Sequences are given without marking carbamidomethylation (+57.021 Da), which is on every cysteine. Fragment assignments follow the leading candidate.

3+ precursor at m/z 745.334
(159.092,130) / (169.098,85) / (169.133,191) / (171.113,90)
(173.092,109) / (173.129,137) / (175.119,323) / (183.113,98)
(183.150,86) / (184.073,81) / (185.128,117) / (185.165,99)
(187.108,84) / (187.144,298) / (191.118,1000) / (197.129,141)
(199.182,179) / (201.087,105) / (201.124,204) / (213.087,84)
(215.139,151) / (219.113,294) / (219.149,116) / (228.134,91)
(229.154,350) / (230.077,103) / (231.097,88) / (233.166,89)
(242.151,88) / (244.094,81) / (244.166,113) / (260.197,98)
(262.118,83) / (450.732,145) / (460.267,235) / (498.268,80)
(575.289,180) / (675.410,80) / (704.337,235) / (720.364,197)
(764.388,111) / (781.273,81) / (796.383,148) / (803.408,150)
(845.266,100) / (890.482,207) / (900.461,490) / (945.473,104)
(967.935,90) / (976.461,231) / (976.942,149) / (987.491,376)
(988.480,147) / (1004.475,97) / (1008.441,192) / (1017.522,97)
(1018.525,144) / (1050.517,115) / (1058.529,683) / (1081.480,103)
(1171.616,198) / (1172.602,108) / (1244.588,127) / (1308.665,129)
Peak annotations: 175.119 y1+ | 460.267 y3+ | 575.289 y4+ | 704.337 y5+ | 803.408 y6+ | 900.461 y7+ | 450.732 y7++ | 987.491 y8+ | 1058.529 y9+ | 1171.616 y10+ | 1308.665 y11+ | 1008.441 y17++ | 219.113 b2+ | 191.118 a2+ | 169.133 internal PV-CO | 185.128 internal IA | 197.129 internal PV | 230.077 internal ND | 262.118 internal FN | 159.092 immonium W
Peptide matches:
1. AFNDDM[Oxidation]SEHIASPVEDVWR, 0.98
PTMs: oxidation on M6
Molecular formula: C96H140N26O34S
Monoisotopic mass: 2232.9746 Da
Matched intensity: 49%
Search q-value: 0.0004
Protein: NADP-dependent oxidoreductase domain-containing protein (C07D8.6, P91020)
Position in protein: 118-136
Taxon: Caenorhabditis elegans
Observed mass: 2232.980 Da
Order taken from the database: A1-F2, N3-E8, V17-W18

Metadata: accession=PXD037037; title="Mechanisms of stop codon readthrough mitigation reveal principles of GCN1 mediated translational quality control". Species listed for the study: Caenorhabditis elegans and Homo sapiens. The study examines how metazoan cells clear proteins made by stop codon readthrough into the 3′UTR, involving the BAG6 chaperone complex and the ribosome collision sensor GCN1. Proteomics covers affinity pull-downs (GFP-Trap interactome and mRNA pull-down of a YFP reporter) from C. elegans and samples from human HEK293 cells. The proteins were cleaved with trypsin. Measured on Q Exactive HF (HCD).